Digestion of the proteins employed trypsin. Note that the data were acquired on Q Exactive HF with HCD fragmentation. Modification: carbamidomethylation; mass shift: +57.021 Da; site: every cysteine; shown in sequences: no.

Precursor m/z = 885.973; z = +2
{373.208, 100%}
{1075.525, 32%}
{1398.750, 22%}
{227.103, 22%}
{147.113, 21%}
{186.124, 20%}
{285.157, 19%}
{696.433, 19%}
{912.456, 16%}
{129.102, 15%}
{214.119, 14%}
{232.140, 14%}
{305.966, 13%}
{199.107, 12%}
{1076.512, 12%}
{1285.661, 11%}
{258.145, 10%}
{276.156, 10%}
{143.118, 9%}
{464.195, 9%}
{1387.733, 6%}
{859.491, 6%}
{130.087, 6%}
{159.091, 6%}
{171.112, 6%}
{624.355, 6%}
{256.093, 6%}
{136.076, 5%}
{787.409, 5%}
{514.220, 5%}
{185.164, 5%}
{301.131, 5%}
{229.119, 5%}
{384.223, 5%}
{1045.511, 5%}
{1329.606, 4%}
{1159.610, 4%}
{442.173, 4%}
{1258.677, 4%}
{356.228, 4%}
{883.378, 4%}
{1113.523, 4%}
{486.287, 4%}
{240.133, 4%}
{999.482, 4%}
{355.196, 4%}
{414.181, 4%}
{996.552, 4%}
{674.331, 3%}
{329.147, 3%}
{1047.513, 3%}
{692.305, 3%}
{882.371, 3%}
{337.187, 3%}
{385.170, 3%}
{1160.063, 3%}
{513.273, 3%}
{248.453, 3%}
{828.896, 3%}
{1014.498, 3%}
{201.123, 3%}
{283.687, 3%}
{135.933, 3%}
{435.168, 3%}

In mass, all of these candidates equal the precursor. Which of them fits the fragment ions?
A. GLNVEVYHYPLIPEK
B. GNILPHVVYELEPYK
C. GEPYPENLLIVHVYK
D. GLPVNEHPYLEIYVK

Answer: A

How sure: confident
Fragment assignments:
373.21: y3
1075.53: b9
1398.75: b12
227.10: internal-PE
147.11: y1
186.12: internal-NV-CO
285.16: b3
696.43: y6
912.46: b8
129.10: y1-H2O
214.12: internal-NV
199.11: internal-PE-CO
1285.66: b11
258.15: y2-H2O
276.16: y2
143.12: a2
464.20: internal-YHY
1387.73: y11
859.49: y7
130.09: y1-NH3
171.11: b2
136.08: Y immonium
301.13: internal-YH
229.12: internal-VE
384.22: b4
1159.61: y9
1258.68: y10
356.23: a4
486.29: y4
355.20: y3-H2O
996.55: y8
513.27: b5
201.12: internal-VE-CO